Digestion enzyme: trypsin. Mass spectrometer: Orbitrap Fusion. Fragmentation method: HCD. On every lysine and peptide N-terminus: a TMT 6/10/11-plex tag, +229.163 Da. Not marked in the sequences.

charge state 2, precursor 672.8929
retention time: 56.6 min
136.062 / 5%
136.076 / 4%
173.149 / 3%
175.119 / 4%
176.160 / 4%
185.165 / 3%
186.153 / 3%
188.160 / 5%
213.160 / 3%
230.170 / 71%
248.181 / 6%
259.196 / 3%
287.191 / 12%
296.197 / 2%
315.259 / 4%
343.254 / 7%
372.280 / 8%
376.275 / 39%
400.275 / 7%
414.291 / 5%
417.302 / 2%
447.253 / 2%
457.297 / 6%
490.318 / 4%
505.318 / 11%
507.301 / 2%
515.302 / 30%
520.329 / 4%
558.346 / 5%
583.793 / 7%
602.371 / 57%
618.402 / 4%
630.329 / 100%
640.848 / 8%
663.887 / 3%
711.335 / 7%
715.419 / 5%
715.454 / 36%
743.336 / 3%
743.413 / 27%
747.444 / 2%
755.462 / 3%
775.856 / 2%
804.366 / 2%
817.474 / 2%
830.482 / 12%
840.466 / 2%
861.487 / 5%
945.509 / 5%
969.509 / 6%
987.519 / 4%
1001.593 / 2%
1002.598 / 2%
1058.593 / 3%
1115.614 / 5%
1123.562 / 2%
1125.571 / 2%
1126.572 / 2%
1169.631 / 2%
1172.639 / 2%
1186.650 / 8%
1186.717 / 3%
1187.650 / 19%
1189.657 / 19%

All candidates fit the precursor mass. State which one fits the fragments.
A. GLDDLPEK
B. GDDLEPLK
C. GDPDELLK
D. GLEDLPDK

GLDDLPEK, listed as A. b and y ions matched in the spectrum: 14 for A, 6 for B, 5 for C and 6 for D.

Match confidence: very strong
What each peak is: 376.275 = y1, 505.318 = y2, 602.371 = y3, 715.454 = y4, 830.482 = y5, 945.509 = y6, 1058.593 = y7, 287.191 = b1, 400.275 = b2, 515.302 = b3, 630.329 = b4, 743.413 = b5, 840.466 = b6, 969.509 = b7, 259.196 = a1, 372.280 = a2, 715.419 = a5, 663.887 = p-H2O++, 230.170 = cleaved tag